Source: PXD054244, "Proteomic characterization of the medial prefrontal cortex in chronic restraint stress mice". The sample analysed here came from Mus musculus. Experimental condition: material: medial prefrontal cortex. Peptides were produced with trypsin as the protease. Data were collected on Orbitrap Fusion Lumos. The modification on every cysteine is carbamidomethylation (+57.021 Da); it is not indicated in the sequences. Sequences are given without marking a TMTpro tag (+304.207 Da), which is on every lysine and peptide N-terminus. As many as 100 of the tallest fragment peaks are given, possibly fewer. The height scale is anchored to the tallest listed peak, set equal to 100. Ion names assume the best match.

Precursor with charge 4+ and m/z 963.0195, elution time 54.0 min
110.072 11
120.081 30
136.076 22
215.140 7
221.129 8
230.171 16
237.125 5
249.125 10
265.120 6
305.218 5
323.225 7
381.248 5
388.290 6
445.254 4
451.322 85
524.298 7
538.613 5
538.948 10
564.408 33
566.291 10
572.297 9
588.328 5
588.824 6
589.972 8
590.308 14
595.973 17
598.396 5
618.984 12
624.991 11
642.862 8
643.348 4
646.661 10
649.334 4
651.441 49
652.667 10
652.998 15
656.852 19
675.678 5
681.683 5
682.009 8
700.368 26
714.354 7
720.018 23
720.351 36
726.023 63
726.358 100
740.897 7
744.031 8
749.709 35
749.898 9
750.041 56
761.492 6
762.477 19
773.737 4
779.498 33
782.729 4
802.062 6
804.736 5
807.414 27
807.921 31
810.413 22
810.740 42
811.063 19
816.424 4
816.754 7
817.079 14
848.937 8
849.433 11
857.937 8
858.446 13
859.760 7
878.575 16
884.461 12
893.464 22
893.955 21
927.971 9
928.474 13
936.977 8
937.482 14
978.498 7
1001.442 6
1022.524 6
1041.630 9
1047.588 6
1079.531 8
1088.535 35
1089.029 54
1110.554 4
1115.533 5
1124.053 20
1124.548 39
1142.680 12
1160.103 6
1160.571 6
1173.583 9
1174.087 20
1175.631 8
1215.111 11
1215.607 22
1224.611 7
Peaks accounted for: 110.072 is imm H, 120.081 is imm F, 136.076 is imm Y, 215.140 is internal IT, 221.129 is internal TF-CO, 237.125 is internal TY-CO, 249.125 is internal TF, 265.120 is internal TY, 305.218 is cleaved tag, 381.248 is y4-H2O++, 451.322 is y1, 524.298 is b6++, 538.613 is b11+++, 564.408 is y2, 572.297 is b12+++, 588.328 is b7++, 588.824 is b7++ M+1, 595.973 is b13+++, 624.991 is b14+++, 651.441 is y3, 656.852 is b8++, 700.368 is b9++, 726.023 is b17+++, 726.358 is b17+++ M+1, 740.897 is b10-H2O++, 749.709 is b18+++, 749.898 is b10++, 750.041 is b18+++ M+1, 761.492 is y4-H2O, 762.477 is y4-NH3, 779.498 is y4, 782.729 is b19+++, 807.414 is b11++, 807.921 is b11++ M+1, 816.424 is b20+++, 816.754 is b20+++ M+1, 848.937 is b12-H2O++, 849.433 is b12-NH3++, 857.937 is b12++, 858.446 is b12++ M+1, 878.575 is y5, 884.461 is b13-H2O++, 893.464 is b13++, 927.971 is b14-H2O++, 928.474 is b14-NH3++, 936.977 is b14++, 937.482 is b14++ M+1, 978.498 is b15-H2O++, 1041.630 is y6, 1047.588 is b6, 1079.531 is b17-H2O++, 1088.535 is b17++, 1089.029 is b17++ M+1, 1115.533 is b18-NH3++, 1124.053 is b18++, 1124.548 is b18++ M+1, 1142.680 is y7, 1173.583 is b19++, 1174.087 is b19++ M+1, 1175.631 is b7, 1215.111 is b20-H2O++, 1215.607 is b20-NH3++
Peptide call: SRQELEQHSVDTASTSDAVTFITYVQSLK (90%)
PTMs: only the fixed ones; Formula: C155[13C]14H272N40[15N]4O57; Monoisotopic mass: 3848.0089 Da; Precursor error: +10.4 ppm; Protein: Cytoplasmic dynein 1 heavy chain 1 (Dync1h1, Q9JHU4); Species: Mus musculus; Observed mass: 3848.049 Da